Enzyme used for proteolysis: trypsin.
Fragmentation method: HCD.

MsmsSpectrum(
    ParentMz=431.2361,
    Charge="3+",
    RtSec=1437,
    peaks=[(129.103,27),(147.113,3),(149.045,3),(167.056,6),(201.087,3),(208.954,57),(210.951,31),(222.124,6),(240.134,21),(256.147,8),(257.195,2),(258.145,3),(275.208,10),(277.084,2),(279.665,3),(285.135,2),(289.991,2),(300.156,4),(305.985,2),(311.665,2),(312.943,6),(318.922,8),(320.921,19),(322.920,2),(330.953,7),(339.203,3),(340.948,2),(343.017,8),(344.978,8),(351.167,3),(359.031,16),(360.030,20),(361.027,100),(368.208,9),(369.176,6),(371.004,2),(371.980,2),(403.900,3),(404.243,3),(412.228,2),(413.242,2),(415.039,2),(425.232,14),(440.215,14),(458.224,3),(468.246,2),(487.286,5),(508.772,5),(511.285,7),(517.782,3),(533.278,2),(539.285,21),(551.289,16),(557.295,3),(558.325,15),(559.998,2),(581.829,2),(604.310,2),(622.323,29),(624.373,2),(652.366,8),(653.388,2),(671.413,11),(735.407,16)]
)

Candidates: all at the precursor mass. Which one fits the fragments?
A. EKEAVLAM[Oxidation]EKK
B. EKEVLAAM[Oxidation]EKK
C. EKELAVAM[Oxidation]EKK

A, i.e. EKEAVLAM[Oxidation]EKK. Matching the b and y ions to the spectrum gives 12 for A, 9 for B and 9 for C.

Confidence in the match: high
Ion assignments: 147.113 y1 | 275.208 y2 | 551.289 y4 | 622.323 y5 | 311.665 y5++ | 735.407 y6 | 368.208 y6++ | 517.782 y9++ | 581.829 y10++ | 258.145 b2 | 458.224 b4 | 557.295 b5 | 129.103 y1-H2O | 257.195 y2-H2O | 487.286 y4-CH4SO | 533.278 y4-H2O | 558.325 y5-CH4SO | 604.310 y5-H2O | 279.665 y5-CH4SO++ | 671.413 y6-CH4SO | 508.772 y9-H2O++ | 240.134 b2-H2O | 369.176 b3-H2O | 440.215 b4-H2O | 539.285 b5-H2O | 652.366 b6-H2O | 425.232 prec-H2O+++ | 300.156 internal EAV | 413.242 internal EAVL